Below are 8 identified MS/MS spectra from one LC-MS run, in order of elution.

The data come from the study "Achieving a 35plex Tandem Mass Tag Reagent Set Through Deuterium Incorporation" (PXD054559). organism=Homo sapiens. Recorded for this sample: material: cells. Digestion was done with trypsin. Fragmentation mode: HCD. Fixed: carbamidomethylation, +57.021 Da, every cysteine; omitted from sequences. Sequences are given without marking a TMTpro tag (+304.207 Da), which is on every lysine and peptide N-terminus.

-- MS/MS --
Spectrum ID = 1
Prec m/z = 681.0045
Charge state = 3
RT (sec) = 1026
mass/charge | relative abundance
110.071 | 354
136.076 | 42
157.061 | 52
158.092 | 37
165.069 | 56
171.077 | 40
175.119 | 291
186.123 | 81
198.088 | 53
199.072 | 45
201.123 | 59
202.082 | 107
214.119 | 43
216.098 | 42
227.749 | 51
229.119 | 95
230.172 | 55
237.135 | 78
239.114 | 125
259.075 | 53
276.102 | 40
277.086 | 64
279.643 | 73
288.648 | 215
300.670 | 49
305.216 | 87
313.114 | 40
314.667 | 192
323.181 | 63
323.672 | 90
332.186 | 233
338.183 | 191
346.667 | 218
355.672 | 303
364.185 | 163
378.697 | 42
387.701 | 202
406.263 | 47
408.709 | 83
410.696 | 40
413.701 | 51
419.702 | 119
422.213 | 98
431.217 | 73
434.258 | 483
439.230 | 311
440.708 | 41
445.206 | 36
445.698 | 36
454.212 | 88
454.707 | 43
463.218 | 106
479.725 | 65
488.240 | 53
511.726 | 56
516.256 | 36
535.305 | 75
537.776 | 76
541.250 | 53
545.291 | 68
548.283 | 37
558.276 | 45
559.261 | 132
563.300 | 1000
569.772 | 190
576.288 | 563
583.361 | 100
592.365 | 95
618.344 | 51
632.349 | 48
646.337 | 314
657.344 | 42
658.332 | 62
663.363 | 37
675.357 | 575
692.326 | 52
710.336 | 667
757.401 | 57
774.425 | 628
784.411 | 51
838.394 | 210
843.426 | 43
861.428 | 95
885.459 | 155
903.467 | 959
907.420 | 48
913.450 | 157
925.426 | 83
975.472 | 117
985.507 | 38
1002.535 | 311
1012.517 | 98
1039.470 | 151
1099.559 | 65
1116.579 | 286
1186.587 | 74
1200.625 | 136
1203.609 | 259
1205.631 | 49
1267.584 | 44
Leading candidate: EEM[Oxidation]QSNVEVVHTYR
Match probability: 99%
Could also be: n/a
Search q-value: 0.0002
Fragment annotation: {"imm. H": 110.071, "imm. Y": 136.076, "y1-NH3": 158.092, "y1": 175.119, "internal NV-CO": 186.123, "internal QS-H2O": 198.088, "internal VE-CO": 201.123, "internal SN": 202.082, "internal NV": 214.119, "internal QS": 216.098, "internal VE": 229.119, "internal VH": 237.135, "internal HT": 239.114, "internal EM[Oxidation]-H2O": 259.075, "internal M[Oxidation]Q": 276.102, "internal EM[Oxidation]": 277.086, "y4-H2O²⁺": 279.643, "y4²⁺": 288.648, "intact tag": 305.216, "y2": 338.183, "a1": 406.263, "b1": 434.258, "y3": 439.230, "a2": 535.305, "b2-H2O": 545.291, "y4-H2O": 558.276, "y4-NH3": 559.261, "b2": 563.300, "y4": 576.288, "b3-CH4SO": 646.337, "y5-H2O": 657.344, "y5-NH3": 658.332, "y5": 675.357, "b3-H2O": 692.326, "b3": 710.336, "y6-NH3": 757.401, "y6": 774.425, "b4": 838.394, "b5-CH4SO": 861.428, "y7-H2O": 885.459, "y7": 903.467, "b5-H2O": 907.420, "b5": 925.426, "b6-CH4SO": 975.472, "y8-NH3": 985.507, "y8": 1002.535, "b6": 1039.470, "y9-NH3": 1099.559, "y9": 1116.579, "y10-NH3": 1186.587, "y10": 1203.609, "b8": 1267.584}

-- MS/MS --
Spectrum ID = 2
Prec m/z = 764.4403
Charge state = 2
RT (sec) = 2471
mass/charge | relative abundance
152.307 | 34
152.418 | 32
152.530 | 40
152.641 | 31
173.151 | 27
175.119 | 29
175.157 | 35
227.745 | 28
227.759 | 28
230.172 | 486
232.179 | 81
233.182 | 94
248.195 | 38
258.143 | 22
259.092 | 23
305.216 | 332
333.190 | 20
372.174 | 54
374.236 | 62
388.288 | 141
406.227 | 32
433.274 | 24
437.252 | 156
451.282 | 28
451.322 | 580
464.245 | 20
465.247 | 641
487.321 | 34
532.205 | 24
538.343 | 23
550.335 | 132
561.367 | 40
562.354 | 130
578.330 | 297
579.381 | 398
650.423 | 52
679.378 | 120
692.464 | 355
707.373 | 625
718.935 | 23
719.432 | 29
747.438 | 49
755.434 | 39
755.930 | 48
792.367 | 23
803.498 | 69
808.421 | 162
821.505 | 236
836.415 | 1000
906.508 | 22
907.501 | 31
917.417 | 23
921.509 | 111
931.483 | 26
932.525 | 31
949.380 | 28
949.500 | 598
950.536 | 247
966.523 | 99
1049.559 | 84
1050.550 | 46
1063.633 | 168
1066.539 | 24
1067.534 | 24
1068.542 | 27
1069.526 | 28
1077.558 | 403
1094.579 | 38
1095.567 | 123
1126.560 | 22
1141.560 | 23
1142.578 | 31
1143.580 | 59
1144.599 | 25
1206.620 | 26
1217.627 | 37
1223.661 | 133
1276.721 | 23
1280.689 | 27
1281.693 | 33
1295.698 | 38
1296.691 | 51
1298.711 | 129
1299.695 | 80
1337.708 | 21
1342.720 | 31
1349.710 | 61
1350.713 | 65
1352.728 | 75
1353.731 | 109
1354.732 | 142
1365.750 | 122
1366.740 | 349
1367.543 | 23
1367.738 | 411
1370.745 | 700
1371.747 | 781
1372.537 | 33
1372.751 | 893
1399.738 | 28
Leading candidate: CLEELQK
Match probability: 99%
Could also be: n/a
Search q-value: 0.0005
Fragment annotation: {"internal EE": 259.092, "intact tag": 305.216, "internal LEE": 372.174, "a1": 437.252, "y1": 451.322, "b1": 465.247, "a2": 550.335, "y2-H2O": 561.367, "y2-NH3": 562.354, "b2": 578.330, "y2": 579.381, "a3": 679.378, "y3": 692.464, "b3": 707.373, "precursor-H2O²⁺": 755.434, "precursor-NH3²⁺": 755.930, "y4-H2O": 803.498, "a4": 808.421, "y4": 821.505, "b4": 836.415, "a5": 921.509, "b5-H2O": 931.483, "b5": 949.500, "a6": 1049.559, "y6": 1063.633, "b6": 1077.558}

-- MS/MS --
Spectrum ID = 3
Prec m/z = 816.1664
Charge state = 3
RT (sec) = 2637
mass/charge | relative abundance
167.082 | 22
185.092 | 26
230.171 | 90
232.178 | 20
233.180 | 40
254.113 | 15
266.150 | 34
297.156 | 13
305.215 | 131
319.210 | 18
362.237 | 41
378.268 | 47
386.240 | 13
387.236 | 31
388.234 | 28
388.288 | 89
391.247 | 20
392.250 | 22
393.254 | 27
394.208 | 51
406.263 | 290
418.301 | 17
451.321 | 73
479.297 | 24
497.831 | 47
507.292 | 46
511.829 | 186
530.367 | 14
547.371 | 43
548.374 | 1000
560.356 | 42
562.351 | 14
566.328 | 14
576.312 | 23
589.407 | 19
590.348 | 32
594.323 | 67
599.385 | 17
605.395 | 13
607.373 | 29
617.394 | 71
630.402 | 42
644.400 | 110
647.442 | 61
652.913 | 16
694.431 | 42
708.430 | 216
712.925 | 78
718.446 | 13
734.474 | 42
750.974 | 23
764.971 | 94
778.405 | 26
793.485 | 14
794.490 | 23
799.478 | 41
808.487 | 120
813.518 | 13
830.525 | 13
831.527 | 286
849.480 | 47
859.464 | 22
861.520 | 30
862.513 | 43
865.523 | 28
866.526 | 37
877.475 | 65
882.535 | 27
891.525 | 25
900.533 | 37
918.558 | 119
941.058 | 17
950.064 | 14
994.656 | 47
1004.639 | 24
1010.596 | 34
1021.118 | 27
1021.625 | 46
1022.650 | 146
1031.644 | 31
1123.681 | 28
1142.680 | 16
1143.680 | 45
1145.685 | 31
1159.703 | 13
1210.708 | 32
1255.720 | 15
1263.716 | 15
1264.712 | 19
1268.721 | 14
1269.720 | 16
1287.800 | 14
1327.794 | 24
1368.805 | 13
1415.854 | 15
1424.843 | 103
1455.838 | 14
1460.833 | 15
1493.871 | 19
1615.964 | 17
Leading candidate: TPSKPPAQLSPSVPK
Match probability: 99%
Could also be: n/a
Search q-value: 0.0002
Fragment annotation: {"internal PS-H2O": 167.082, "internal PS": 185.092, "internal PPA": 266.150, "internal PAQ": 297.156, "intact tag": 305.215, "a1": 378.268, "internal PPAQ": 394.208, "b1": 406.263, "y1": 451.321, "internal PPAQL": 507.292, "b4²⁺": 511.829, "y2": 548.374, "b5²⁺": 560.356, "a3": 562.351, "b3": 590.348, "internal PPAQLS": 594.323, "internal PSK-H2O": 599.385, "internal PSK": 617.394, "b7²⁺": 644.400, "y3": 647.442, "b8²⁺": 708.430, "y11²⁺": 712.925, "y4": 734.474, "b9²⁺": 764.971, "b10-H2O²⁺": 799.478, "b10²⁺": 808.487, "y5-H2O": 813.518, "y5": 831.527, "internal PSKPPA": 882.535, "b12-H2O²⁺": 891.525, "b12²⁺": 900.533, "y6": 918.558, "b13-H2O²⁺": 941.058, "b13²⁺": 950.064, "a4": 994.656, "b4-H2O": 1004.639, "y14²⁺": 1021.118, "y14²⁺ isotope": 1021.625, "b4": 1022.650, "y7": 1031.644, "y8-NH3": 1142.680, "y8": 1159.703, "b7": 1287.800, "y10": 1327.794, "b8": 1415.854, "y11": 1424.843, "b10": 1615.964}

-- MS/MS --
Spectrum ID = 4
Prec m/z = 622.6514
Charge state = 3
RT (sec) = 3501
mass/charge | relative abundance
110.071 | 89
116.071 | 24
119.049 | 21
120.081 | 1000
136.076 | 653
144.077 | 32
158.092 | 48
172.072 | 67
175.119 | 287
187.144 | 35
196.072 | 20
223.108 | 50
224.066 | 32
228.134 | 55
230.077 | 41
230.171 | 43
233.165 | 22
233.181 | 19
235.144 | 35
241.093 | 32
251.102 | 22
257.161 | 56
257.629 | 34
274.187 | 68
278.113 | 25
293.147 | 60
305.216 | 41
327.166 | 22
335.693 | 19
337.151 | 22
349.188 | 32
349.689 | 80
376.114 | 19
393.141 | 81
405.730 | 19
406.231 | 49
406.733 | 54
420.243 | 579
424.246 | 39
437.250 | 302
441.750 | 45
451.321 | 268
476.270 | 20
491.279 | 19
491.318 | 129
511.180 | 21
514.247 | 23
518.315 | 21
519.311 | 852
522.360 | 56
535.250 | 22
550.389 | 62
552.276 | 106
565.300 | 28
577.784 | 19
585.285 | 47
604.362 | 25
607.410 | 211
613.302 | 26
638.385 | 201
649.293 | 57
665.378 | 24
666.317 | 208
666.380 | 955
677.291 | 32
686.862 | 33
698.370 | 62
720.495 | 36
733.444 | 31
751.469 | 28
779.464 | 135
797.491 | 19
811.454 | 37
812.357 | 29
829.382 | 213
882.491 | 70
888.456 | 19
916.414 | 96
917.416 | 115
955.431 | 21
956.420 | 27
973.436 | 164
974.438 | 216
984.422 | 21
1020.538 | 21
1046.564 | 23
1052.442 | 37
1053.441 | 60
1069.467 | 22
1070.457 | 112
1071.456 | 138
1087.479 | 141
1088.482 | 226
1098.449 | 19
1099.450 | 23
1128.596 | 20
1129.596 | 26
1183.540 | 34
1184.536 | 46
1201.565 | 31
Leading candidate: DVFLNGSYNDYVR
Match probability: 99%
Could also be: n/a
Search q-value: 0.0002
Fragment annotation: {"imm. F": 120.081, "imm. Y": 136.076, "internal NG-CO": 144.077, "y1-NH3": 158.092, "internal NG": 172.072, "y1": 175.119, "internal SY-CO": 223.108, "internal LN": 228.134, "internal ND": 230.077, "internal SY": 251.102, "y2-NH3": 257.161, "y2": 274.187, "internal YN": 278.113, "intact tag": 305.216, "internal YND": 393.141, "b1": 420.243, "y3": 437.250, "a2": 491.318, "b2": 519.311, "y4-NH3": 535.250, "y4": 552.276, "a3": 638.385, "y5-NH3": 649.293, "y5": 666.317, "b3": 666.380, "a4": 751.469, "b4": 779.464, "y6-NH3": 812.357, "y6": 829.382, "y7": 916.414, "y8-H2O": 955.431, "y8-NH3": 956.420, "y8": 973.436, "b7-NH3": 1020.538, "y9-H2O": 1069.467, "y9-NH3": 1070.457, "y9-NH3 isotope": 1071.456, "y9": 1087.479, "y10-NH3": 1183.540, "y10-NH3 isotope": 1184.536}

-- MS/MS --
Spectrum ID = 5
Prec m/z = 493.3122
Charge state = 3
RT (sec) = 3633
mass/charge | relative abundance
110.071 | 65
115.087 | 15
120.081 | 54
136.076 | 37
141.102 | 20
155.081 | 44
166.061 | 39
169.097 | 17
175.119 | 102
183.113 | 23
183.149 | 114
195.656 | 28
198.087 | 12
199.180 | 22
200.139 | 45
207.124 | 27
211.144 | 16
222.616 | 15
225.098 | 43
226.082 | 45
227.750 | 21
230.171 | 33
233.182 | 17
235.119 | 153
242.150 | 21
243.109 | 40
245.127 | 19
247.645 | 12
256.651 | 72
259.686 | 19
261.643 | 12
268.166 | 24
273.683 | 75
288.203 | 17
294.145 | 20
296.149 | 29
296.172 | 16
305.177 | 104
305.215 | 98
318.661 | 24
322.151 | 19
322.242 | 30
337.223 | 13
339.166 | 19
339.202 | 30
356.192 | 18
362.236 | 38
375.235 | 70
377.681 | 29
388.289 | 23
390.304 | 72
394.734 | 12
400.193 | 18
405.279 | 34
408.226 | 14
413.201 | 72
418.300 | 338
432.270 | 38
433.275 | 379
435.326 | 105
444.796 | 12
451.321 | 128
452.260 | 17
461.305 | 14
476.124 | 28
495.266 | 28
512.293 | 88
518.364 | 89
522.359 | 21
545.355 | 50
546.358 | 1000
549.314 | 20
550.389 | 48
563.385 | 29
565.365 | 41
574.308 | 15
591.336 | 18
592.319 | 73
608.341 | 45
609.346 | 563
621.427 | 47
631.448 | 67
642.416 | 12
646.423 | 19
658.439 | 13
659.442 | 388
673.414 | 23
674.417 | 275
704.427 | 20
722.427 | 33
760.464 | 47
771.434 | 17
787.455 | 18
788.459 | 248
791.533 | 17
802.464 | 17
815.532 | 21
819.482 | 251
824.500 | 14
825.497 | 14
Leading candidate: LQIPIPHSLR
Match probability: 99%
Could also be: n/a
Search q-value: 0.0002
Fragment annotation: {"imm. H": 110.071, "y1": 175.119, "internal IP-CO": 183.149, "internal PH-CO": 207.124, "internal IP": 211.144, "internal HS": 225.098, "internal PH": 235.119, "internal QI": 242.150, "y4-H2O²⁺": 247.645, "y4²⁺": 256.651, "y2": 288.203, "y5-H2O²⁺": 296.172, "y5²⁺": 305.177, "intact tag": 305.215, "internal PHS": 322.151, "internal QIP": 339.202, "y3": 375.235, "a1": 390.304, "b1": 418.300, "y4-NH3": 495.266, "y4": 512.293, "a2": 518.364, "b2": 546.358, "y5-H2O": 591.336, "y5-NH3": 592.319, "y5": 609.346, "a3": 631.448, "b3-NH3": 642.416, "b3": 659.442, "y6-H2O": 704.427, "y6": 722.427, "y7-NH3": 802.464, "y7": 819.482}

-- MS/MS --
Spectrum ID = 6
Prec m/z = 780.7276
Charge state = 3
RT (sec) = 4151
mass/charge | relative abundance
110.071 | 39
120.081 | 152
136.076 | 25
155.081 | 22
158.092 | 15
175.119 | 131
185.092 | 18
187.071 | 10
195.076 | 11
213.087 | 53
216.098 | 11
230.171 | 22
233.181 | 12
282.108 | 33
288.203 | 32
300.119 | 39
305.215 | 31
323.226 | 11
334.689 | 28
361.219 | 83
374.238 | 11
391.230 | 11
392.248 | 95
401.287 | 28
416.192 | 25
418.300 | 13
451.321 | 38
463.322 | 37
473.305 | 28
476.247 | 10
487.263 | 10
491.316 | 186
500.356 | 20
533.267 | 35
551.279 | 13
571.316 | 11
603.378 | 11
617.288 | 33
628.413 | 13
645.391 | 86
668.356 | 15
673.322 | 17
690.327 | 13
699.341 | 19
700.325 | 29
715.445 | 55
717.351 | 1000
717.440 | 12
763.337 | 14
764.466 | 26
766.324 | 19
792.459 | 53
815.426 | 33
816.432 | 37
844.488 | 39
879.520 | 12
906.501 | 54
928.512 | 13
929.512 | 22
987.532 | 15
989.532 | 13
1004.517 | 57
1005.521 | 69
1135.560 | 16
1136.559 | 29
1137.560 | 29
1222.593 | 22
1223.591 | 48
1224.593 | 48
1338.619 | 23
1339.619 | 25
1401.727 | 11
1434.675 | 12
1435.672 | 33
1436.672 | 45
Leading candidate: SVPGFNPDSMCESQVIIR
Match probability: 99%
Could also be: n/a
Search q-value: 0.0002
Fragment annotation: {"imm. F": 120.081, "y1-NH3": 158.092, "y1": 175.119, "internal PDS-H2O": 282.108, "y2": 288.203, "internal PDS": 300.119, "intact tag": 305.215, "b1": 392.248, "y3": 401.287, "internal PGFN": 416.192, "a2": 463.322, "b2-H2O": 473.305, "b2": 491.316, "y4": 500.356, "y16³⁺": 617.288, "y5": 628.413, "b4": 645.391, "y6": 715.445, "a5": 764.466, "b5": 792.459, "y7": 844.488, "b6": 906.501, "y8": 1004.517, "y8 isotope": 1005.521, "y9": 1135.560, "y10": 1222.593, "y12": 1434.675}

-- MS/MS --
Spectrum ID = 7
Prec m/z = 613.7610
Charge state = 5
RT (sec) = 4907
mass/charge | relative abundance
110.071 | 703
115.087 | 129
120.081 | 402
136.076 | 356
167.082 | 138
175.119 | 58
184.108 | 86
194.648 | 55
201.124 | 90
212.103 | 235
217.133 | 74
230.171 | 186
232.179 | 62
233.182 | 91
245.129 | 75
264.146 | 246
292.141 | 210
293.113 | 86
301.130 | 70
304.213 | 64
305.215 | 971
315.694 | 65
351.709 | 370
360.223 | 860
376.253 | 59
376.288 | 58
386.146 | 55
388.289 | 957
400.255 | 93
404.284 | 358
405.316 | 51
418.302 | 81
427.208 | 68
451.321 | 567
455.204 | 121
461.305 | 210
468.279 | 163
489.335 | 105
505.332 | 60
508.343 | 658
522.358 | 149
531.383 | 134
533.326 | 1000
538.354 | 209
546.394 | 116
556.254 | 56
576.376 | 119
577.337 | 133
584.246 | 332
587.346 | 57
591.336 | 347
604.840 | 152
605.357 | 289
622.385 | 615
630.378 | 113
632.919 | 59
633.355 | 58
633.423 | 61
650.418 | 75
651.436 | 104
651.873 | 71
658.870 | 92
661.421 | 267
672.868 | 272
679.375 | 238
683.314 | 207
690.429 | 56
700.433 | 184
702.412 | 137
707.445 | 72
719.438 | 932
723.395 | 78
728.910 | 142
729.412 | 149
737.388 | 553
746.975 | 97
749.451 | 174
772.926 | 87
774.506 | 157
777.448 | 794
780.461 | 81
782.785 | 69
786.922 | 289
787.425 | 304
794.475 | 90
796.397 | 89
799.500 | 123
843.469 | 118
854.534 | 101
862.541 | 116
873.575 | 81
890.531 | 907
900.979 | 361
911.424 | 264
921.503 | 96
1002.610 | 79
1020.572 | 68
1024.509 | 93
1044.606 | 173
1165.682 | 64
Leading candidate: VEPFLPGHYEVLDLKPNGK
Match probability: 99%
Could also be: n/a
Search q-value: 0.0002
Fragment annotation: {"imm. H": 110.071, "imm. F": 120.081, "imm. Y": 136.076, "internal PN-CO": 184.108, "internal PN": 212.103, "internal PF-CO": 217.133, "internal PF": 245.129, "internal PGH": 292.141, "internal YE": 293.113, "internal HY": 301.130, "intact tag": 305.215, "y4-NH3²⁺": 351.709, "y4²⁺": 360.223, "a1": 376.288, "b1": 404.284, "y1": 451.321, "internal PGHY": 455.204, "a2": 505.332, "y2": 508.343, "b2": 533.326, "internal LK": 546.394, "y5²⁺": 576.376, "internal PGHYE": 584.246, "b8²⁺": 591.336, "y3-NH3": 605.357, "y3": 622.385, "b3": 630.378, "y6²⁺": 632.919, "y6²⁺ isotope": 633.423, "internal DLK": 661.421, "b9²⁺": 672.868, "internal PGHYEV": 683.314, "y7²⁺": 690.429, "y4-NH3": 702.412, "y4": 719.438, "b10²⁺": 737.388, "y8²⁺": 746.975, "a4": 749.451, "internal LDLK": 774.506, "b4": 777.448, "b15³⁺": 782.785, "b11²⁺": 786.922, "b11²⁺ isotope": 787.425, "b12²⁺": 843.469, "a5": 862.541, "b5": 890.531, "b13²⁺": 900.979, "b7": 1044.606}

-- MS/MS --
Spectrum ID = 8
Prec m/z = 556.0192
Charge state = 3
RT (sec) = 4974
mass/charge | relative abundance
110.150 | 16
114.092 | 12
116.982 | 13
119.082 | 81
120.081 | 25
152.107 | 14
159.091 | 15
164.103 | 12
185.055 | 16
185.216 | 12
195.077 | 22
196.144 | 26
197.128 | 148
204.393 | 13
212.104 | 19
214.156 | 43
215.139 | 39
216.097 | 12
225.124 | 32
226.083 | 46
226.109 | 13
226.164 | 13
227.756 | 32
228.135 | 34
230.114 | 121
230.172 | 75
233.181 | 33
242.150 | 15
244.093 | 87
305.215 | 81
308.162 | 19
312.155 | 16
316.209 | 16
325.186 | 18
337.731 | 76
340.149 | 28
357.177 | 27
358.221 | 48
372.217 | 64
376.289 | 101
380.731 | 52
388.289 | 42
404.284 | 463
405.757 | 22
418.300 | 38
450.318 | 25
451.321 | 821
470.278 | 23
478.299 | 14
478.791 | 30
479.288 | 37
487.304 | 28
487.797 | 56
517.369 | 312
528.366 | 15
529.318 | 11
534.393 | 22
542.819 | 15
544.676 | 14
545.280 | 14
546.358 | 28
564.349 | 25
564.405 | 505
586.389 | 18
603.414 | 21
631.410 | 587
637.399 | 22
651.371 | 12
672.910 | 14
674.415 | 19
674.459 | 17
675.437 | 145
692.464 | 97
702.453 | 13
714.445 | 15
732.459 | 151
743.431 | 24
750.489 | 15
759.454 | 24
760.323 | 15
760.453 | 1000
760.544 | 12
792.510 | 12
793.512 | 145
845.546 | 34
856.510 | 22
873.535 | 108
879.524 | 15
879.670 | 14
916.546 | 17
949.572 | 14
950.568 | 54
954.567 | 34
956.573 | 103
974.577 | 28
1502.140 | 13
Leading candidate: VLNELTQLK
Match probability: 99%
Could also be: n/a
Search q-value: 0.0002
Fragment annotation: {"internal LT-H2O": 197.128, "internal TQ-H2O": 212.104, "internal QL-CO": 214.156, "internal LT": 215.139, "internal NE-CO": 216.097, "internal NE-H2O": 226.083, "y1²⁺": 226.164, "internal LN": 228.135, "internal TQ": 230.114, "internal QL": 242.150, "internal NE": 244.093, "intact tag": 305.215, "internal LNE": 357.177, "a1": 376.289, "b1": 404.284, "y1": 451.321, "b2": 517.369, "y2": 564.405, "a3": 603.414, "b3": 631.410, "y3-NH3": 675.437, "y3": 692.464, "a4": 732.459, "b4-NH3": 743.431, "b4": 760.453, "y4": 793.512, "a5": 845.546, "b5-NH3": 856.510, "b5": 873.535, "b6-H2O": 956.573, "b6": 974.577}